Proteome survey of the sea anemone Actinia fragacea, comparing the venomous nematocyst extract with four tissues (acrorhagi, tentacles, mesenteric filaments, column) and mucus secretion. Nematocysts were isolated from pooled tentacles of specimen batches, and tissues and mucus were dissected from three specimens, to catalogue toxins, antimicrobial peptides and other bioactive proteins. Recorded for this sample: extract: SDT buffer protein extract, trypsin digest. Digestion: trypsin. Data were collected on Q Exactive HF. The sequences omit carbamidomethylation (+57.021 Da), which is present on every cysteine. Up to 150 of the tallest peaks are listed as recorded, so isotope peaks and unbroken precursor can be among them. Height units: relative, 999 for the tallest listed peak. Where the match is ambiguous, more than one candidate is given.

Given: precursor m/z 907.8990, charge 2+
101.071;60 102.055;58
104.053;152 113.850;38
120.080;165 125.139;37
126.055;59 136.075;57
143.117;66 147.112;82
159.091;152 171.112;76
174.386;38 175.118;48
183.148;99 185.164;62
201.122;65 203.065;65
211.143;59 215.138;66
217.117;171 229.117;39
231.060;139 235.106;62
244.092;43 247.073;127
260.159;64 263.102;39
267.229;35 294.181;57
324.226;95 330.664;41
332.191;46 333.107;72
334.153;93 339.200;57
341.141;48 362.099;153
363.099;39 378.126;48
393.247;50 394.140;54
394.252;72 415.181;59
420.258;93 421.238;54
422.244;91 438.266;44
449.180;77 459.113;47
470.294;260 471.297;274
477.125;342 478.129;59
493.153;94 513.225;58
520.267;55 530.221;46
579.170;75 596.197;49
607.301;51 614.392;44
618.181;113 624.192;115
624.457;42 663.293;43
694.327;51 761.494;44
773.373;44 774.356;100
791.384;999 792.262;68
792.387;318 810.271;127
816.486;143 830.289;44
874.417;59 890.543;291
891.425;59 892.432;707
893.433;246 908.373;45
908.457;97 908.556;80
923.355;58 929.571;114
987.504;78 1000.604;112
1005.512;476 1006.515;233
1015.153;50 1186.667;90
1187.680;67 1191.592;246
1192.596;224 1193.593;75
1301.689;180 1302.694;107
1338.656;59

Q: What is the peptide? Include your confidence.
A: DDMDFWLTPSSSTANK
Posterior probability: 99%

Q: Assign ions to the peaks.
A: 104.05 = immonium M | 120.08 = immonium F | 147.11 = y1 | 159.09 = immonium W | 203.07 = a2 | 215.14 = internal LT | 231.06 = b2 | 235.11 = internal DF-CO | 247.07 = internal DM | 263.10 = internal DF | 332.19 = y3 | 334.15 = internal FW | 362.10 = b3 | 363.10 = b3 13C | 394.14 = internal MDF | 449.18 = internal DFW | 459.11 = b4-H2O | 477.13 = b4 | 478.13 = b4 13C | 520.27 = y5 | 596.20 = a5 | 607.30 = y6 | 624.19 = b5 | 694.33 = y7 | 773.37 = y8-H2O | 774.36 = y8-NH3 | 791.38 = y8 | 792.26 = b6-H2O | 792.39 = y8 13C | 810.27 = b6 | 874.42 = y9-H2O | 892.43 = y9 | 893.43 = y9 13C | 923.36 = b7 | 987.50 = y10-H2O | 1005.51 = y10 | 1006.52 = y10 13C | 1191.59 = y11 | 1192.60 = y11 13C | 1193.59 = y11 13C2 | 1338.66 = y12

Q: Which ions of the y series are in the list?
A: y1, y3, y5, y6, y7, y8, y9, y10, y11 and y12.

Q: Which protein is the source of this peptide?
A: AP-3 complex subunit delta (LOC116301682, A0A6P8IID1, Actinia tenebrosa), residues 910 to 925.

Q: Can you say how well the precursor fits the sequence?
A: The calculated m/z equals 907.8987; accordingly, the error equals +0.3 ppm.

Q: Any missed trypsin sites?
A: The peptide contains none.